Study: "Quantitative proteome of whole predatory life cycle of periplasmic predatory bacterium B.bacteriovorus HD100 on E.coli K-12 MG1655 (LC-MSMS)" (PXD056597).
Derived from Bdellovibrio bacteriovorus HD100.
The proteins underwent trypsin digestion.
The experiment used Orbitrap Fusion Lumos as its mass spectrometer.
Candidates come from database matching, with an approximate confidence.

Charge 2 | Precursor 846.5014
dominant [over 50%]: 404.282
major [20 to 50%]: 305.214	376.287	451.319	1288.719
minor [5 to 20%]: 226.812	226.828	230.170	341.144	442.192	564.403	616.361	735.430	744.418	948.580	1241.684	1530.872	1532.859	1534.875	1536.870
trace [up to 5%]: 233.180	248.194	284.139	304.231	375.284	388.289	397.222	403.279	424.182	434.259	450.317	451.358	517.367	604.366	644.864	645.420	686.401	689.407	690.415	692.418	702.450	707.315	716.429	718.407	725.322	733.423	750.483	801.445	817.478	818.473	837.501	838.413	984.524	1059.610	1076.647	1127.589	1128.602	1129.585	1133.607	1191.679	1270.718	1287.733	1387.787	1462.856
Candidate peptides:
1. (+304.21)-VPDQTPWLK(+304.21), probability 0.99
Modified residues: a TMTpro tag on the N-terminus and a TMTpro tag on K9
Formula: C67[13C]14H128N14[15N]4O20
Calculated monoisotopic mass: 1690.9903 Da
Error: -1.2 ppm
Explained intensity: 70%
Protein match: Putative formiminoglutamase (Bd1603, Q6MMM4)
Location: 34-42
Protein's organism: Bdellovibrio bacteriovorus
Matched peaks: 404.282 [b1]; 1288.719 [y8]; 376.287 [a1]; 451.319 [y1]; 305.214 [cleaved tag]; 564.403 [y2]; 616.361 [b3]; 744.418 [b4]; 948.580 [y5]; 442.192 [internal PDQT]; 341.144 [internal PDQ]; 1241.684 [b8]; 1076.647 [y6]; 1059.610 [y6-NH3]; 1128.602 [b7]; 1270.718 [y8-H2O]; 750.483 [y3]; 284.139 [internal PW]; 837.501 [precursor-H2O^2]; 397.222 [internal PWL]; 644.864 [y8^2]; 725.322 [internal PDQTPW]; 716.429 [a4]